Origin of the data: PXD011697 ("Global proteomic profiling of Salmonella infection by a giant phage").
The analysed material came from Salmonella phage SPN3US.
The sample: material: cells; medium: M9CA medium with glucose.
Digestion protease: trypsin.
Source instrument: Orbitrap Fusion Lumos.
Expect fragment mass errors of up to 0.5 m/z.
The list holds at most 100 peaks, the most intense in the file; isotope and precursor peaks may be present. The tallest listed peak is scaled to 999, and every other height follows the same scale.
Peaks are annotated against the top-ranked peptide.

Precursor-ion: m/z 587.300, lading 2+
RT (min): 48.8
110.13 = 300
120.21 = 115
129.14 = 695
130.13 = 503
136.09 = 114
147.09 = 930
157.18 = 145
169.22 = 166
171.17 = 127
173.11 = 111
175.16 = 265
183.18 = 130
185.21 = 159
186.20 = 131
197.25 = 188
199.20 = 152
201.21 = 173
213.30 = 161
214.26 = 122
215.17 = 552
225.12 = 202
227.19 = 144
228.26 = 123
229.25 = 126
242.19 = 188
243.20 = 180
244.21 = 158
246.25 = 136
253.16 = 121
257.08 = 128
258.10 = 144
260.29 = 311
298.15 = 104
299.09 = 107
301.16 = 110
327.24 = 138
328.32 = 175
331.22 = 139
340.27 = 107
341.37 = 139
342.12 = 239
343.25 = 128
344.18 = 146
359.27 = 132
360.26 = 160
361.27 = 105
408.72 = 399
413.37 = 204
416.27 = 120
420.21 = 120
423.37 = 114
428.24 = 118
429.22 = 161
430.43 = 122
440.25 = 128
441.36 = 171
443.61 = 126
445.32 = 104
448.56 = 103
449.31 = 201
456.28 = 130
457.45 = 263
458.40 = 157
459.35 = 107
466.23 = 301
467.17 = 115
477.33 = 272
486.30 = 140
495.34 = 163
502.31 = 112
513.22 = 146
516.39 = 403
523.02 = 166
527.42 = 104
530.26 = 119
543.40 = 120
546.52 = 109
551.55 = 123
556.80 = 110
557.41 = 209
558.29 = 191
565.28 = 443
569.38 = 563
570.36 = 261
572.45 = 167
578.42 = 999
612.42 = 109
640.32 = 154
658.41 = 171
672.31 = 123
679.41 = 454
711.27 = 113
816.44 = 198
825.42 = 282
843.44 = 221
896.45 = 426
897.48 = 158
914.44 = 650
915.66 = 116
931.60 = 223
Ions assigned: precursor-H2O++ at 578.42 | y1 at 147.09 | y1-H2O at 129.14 | b8 at 914.44 | a2 at 215.17 | y6 at 679.41 | b8-H2O at 896.45 | y5 at 516.39 | y7++ at 408.72 | y2 at 260.29 | y8++ at 466.23 | imm(H) at 110.13 | b7-H2O at 825.42 | b4-H2O at 477.33 | y8 at 931.60 | b7 at 843.44 | b2-H2O at 225.12 | y7 at 816.44 | b5 at 658.41 | y9++ at 523.02 | b4 at 495.34 | b5-H2O at 640.32 | y3 at 331.22 | imm(Y) at 136.09 | b3-H2O or y6++ at 340.27 | y4 at 445.32
Peptide call: ELDHYANALK
Match confidence: 99%
Calculated monoisotopic mass: 1172.5826 Da
Source protein: DNA-directed RNA polymerase (SPN3US_0034, G5DEC7)
Protein positions: 335-344
Taxon: Salmonella phage
Precursor neutral mass: 1172.585 Da
Residues whose order the peaks leave open: none